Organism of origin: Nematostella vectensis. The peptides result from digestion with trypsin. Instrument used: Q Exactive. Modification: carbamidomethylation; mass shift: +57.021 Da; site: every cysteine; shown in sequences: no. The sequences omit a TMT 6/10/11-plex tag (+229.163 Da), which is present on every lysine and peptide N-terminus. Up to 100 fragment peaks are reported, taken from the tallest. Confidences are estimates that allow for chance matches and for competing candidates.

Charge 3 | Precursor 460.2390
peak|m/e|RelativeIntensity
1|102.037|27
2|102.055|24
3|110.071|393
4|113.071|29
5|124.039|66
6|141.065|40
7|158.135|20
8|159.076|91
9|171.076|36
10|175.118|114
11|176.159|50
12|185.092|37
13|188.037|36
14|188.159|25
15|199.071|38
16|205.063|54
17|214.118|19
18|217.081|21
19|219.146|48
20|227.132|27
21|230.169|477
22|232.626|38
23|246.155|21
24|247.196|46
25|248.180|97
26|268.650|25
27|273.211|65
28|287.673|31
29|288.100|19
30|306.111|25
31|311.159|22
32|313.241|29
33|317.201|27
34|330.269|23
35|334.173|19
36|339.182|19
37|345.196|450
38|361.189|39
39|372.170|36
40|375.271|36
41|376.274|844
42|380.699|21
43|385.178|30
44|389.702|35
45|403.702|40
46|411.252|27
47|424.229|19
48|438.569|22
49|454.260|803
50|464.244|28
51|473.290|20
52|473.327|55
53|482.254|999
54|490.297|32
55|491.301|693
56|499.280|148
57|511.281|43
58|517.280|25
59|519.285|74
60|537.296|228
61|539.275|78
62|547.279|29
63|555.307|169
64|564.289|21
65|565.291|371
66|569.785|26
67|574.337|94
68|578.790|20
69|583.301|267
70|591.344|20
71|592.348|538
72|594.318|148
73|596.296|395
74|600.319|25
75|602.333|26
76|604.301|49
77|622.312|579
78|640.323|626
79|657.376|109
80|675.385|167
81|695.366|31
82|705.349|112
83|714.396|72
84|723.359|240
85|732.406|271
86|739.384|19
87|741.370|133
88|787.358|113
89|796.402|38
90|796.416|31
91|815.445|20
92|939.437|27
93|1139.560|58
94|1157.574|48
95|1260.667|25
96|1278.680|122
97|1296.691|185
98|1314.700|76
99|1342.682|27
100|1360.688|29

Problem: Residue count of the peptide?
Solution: Residues: 8.

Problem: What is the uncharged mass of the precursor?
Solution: Multiplying (m/z − 1.00728) by 3 gives a neutral mass of 1377.695 Da.

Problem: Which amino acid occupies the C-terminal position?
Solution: Lysine, written K.

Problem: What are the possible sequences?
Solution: DHTGM[Oxidation]TDK [almost certain]

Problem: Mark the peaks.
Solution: {"110.071": "imm H", "141.065": "internal TG-H2O", "159.076": "internal TG", "199.071": "internal TD-H2O", "205.063": "internal GM[Oxidation]", "217.081": "internal TD", "230.169": "tag ion", "232.626": "b2-H2O^2", "246.155": "y2^2", "287.673": "y3-H2O^2", "288.100": "internal TGM[Oxidation]-H2O", "306.111": "internal TGM[Oxidation]", "317.201": "a1", "345.196": "b1", "361.189": "y4-H2O^2", "376.274": "y1", "385.178": "b5-H2O^2", "389.702": "y5-H2O^2", "454.260": "a2", "464.244": "b2-H2O", "473.290": "y2-H2O", "482.254": "b2", "491.301": "y2", "555.307": "a3", "565.291": "b3-H2O", "574.337": "y3-H2O", "583.301": "b3", "592.348": "y3", "622.312": "b4-H2O", "640.323": "b4", "675.385": "y4-CH4SO", "723.359": "b5-CH4SO", "732.406": "y5-CH4SO", "739.384": "y4", "787.358": "b5", "796.402": "y5", "939.437": "b7-CH4SO"}

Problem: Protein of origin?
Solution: Uncharacterized protein (NEMVEDRAFT_v1g224471, A7TAE3), residues 52 to 59.